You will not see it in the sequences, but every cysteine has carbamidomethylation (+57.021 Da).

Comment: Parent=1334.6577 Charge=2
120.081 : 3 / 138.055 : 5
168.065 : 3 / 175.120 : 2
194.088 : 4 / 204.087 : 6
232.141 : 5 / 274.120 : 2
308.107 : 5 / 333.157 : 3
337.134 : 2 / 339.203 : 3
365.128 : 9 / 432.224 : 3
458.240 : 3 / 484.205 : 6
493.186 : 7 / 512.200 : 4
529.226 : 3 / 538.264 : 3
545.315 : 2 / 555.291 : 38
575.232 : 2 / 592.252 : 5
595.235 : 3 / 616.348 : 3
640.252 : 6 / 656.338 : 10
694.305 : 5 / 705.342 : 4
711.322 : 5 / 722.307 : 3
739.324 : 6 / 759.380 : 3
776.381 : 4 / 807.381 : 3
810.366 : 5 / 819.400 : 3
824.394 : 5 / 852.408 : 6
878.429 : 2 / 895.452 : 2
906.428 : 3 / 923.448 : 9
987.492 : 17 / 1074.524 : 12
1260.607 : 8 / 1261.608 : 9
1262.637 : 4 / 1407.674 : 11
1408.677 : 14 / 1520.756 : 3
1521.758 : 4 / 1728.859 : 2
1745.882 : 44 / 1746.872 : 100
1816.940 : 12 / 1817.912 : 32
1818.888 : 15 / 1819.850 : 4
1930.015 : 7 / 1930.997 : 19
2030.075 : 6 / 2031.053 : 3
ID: FCGFQVLAPQIFWSPAYTPPEGR (secure, 99%)
PTMs: only the fixed ones; Formula: C127H178N30O32S; Mass error: +2.4 ppm; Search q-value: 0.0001; Measured neutral mass: 2667.301 Da; Order not shown by the fragments: F1-C2, P9-Q10, P15-A16, P20-E21
Fragment matches: 120.081 imm(F), 175.120 y1, 232.141 y2, 274.120 internal-WS, 308.107 b2, 333.157 internal-GFQ, 337.134 a3, 339.203 internal-PQI, 365.128 b3, 432.224 internal-GFQV, 458.240 y4, 484.205 a4, 493.186 internal-CGFQ, 512.200 b4, 538.264 y5-NH3, 555.291 y5, 640.252 b5, 656.338 y6, 722.307 b6-NH3, 739.324 b6, 759.380 internal-PQIFWS, 819.400 y7, 852.408 b7, 895.452 a8, 906.428 b8-NH3, 923.448 b8, 987.492 y9, 1074.524 y10, 1260.607 y11, 1261.608 y11 isotope, 1407.674 y12, 1408.677 y12 isotope, 1520.756 y13, 1521.758 y13 isotope, 1728.859 y15-NH3, 1745.882 y15

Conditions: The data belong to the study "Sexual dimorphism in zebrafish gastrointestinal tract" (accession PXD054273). Organism: Danio rerio. Recorded for this sample: material: gastrointestinal tract. Protein cleavage by trypsin. Data were collected with HCD fragmentation on Q Exactive HF.